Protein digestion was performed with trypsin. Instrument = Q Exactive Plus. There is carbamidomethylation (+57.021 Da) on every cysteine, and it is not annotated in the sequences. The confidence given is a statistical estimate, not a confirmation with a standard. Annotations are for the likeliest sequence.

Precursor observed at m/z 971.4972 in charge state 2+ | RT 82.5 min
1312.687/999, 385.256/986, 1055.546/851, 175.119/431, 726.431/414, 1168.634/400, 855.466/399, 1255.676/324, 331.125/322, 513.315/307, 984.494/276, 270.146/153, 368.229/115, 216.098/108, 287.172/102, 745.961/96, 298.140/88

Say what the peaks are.
y1	175.12
y3	385.26
y4	513.32
y6	726.43
y7	855.47
y9	1055.55
y10	1168.63
y11	1255.68
y12	1312.69
y3-NH3	368.23
b3-NH3	298.14
a3	287.17
int SQ	216.10
int SQD	331.13

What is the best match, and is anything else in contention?
VSQDSLGSLAEENVQPLR
ID confidence: near certain, 99%
Competing matches: none found

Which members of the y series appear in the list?
y1, y3, y4, y6, y7, y9, y10, y11 and y12.

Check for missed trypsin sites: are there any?
No, none.